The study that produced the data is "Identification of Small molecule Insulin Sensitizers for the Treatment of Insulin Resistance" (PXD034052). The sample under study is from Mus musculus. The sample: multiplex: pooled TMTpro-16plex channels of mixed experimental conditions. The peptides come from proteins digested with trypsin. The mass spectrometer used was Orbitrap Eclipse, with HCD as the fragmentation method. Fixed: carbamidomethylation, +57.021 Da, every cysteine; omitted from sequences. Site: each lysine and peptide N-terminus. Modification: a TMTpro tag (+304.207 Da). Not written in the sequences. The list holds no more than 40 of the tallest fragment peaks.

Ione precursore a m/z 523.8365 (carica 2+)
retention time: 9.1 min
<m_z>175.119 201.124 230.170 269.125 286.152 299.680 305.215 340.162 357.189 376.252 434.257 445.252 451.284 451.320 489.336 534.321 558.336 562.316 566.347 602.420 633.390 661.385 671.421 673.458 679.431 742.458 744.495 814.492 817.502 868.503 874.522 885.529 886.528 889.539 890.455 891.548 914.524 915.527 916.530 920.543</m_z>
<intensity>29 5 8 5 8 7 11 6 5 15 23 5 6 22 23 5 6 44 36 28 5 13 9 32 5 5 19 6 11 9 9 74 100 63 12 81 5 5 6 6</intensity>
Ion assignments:
ion	m/z
y(1)	175.119
y(4)	445.252
y(5)	558.336
y(6)	671.421
b(1)	376.252
b(2)	489.336
b(3)	602.420
b(4)	673.458
b(5)	744.495
y(2)-NH3	286.152
y(3)-NH3	357.189
intact tag	305.215
Putative peptide: AILAAQR
Match probability: 99%
Competing matches: nothing close
Formula: C40[13C]7H84N12[15N]2O12; Calculated mass: 1045.6569 Da; Backbone bonds with an ion: 6 of 6; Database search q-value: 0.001; Taxon: Mus musculus; Observed mass: 1045.658 Da; Specificity: one end was not made by the enzyme